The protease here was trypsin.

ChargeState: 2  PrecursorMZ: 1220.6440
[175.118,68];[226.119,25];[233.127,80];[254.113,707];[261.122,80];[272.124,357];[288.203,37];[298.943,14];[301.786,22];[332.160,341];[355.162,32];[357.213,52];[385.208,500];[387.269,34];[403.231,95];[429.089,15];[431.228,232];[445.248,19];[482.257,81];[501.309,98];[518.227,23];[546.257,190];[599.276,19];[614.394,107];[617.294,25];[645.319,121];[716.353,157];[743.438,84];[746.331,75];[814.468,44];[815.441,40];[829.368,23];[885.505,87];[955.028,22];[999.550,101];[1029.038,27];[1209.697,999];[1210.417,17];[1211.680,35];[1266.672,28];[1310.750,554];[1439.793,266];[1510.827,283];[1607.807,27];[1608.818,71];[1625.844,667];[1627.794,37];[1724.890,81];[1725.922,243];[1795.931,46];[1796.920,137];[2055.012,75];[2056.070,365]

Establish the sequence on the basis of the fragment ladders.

Given a precursor m/z of 1220.6440 and a charge of 2+, the neutral mass equals 2439.273 Da.

The y-ion series, read from the C-terminus, with a start of 19.018 (water plus a proton):
y1 175.118: +156.100 = R
y2 288.203: +113.085 = L/I
y3 387.269: +99.066 = V
y4 501.309: +114.040 = N
y5 614.394: +113.085 = L/I
y6 743.438: +129.044 = E
y7 814.468: +71.030 = A
y8 885.505: +71.037 = A
y9 999.550: +114.045 = N
y11 1209.697: +210.147 = a gap consistent with L/I + P
y12 1310.750: +101.053 = T
y13 1439.793: +129.043 = E
y14 1510.827: +71.034 = A
y15 1625.844: +115.017 = D
y17 1795.931: +170.087 = a gap consistent with A + V, or G + L/I
Interval from the last y ion to the full peptide (MH+): 644.35 = a stretch of undetermined residues

From the N-terminus, the b series, with one proton (1.007) as its origin:
b2 272.124: +271.117 = a gap consistent with D + R
b3 385.208: +113.084 = L/I
b4 482.257: +97.049 = P
b5 645.319: +163.062 = Y
b6 716.353: +71.034 = A
b7 815.441: +99.088 = V

Reading, N- to C-terminus: <271.117>LPYAVDAET<210.147>NAAELNVLR (unresolved stretches are given as masses). I and L are not distinguished.

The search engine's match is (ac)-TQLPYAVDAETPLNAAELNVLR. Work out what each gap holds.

Gap 271.117 -> (ac)-TQ (271.117)
Gap 210.147 -> PL (210.137)
Whole peptide: calculated 2439.265 Da, measured 2439.273.

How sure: 99%
Interpreted peaks: 175.118 (y1), 288.203 (y2), 387.269 (y3), 501.309 (y4), 614.394 (y5), 743.438 (y6), 814.468 (y7), 885.505 (y8), 999.550 (y9), 1209.697 (y11), 1310.750 (y12), 1439.793 (y13), 1510.827 (y14), 1625.844 (y15), 1724.890 (y16), 1795.931 (y17), 2056.070 (y19), 272.124 (b2), 385.208 (b3), 482.257 (b4), 645.319 (b5), 716.353 (b6), 815.441 (b7), 1607.807 (y15-H2O), 254.113 (b2-H2O), 1608.818 (b15-H2O), 357.213 (a3), 233.127 (PY-CO internal), 261.122 (PY internal), 332.160 (PYA internal), 431.228 (PYAV internal)